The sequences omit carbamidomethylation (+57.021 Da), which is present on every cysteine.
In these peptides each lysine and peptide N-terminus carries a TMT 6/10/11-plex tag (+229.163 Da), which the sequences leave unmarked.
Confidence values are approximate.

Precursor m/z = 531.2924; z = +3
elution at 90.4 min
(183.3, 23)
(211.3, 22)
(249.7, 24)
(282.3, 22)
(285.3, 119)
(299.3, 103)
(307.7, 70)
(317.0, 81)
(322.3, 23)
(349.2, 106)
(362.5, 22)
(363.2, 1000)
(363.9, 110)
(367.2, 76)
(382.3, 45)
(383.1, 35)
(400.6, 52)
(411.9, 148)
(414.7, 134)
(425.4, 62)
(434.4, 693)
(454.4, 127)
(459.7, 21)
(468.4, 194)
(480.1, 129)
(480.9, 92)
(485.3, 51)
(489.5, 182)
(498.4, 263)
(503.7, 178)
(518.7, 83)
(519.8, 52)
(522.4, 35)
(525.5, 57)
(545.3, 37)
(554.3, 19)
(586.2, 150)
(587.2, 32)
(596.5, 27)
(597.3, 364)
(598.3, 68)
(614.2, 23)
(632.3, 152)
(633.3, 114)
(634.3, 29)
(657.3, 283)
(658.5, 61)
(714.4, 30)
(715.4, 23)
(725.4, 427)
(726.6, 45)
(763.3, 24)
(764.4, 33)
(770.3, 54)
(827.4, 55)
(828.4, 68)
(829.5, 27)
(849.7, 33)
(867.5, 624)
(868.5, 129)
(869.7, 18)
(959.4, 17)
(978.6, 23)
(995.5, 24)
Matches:
* HMVQPLATYFR (prob. 0.99)
Modifications: only the fixed ones | Monoisotopic mass: 1590.8544 Da | Intensity explained: 67% | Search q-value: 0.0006 | Organism: Paratrimastix pyriformis | Observed mass: 1590.855 Da
Peaks accounted for: {"322.3": "y(2)+", "485.3": "y(3)+", "586.2": "y(4)+", "657.3": "y(5)+", "770.3": "y(6)+", "867.5": "y(7)+", "434.4": "y(7)++", "995.5": "y(8)+", "367.2": "b(1)+", "249.7": "b(2)++", "597.3": "b(3)+", "299.3": "b(3)++", "725.4": "b(4)+", "363.2": "b(4)++", "411.9": "b(5)++", "468.4": "b(6)++", "503.7": "b(7)++", "498.4": "y(8)++ or b(2)+", "587.2": "y(4)+ isotope", "598.3": "b(3)+ isotope", "658.5": "y(5)+ isotope", "726.6": "b(4)+ isotope", "868.5": "y(7)+ isotope"}

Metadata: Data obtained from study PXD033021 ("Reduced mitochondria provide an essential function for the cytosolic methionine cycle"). The sample was taken from Paratrimastix pyriformis. Recorded for this sample: material: cells; tmt channels: differential centrifugation subcellular fractions (LOPIT). The enzyme used for digestion was trypsin. Instrument used: Orbitrap Fusion. Fragmentation used: CID. Fragment masses are of low resolution, good to about 0.5 m/z.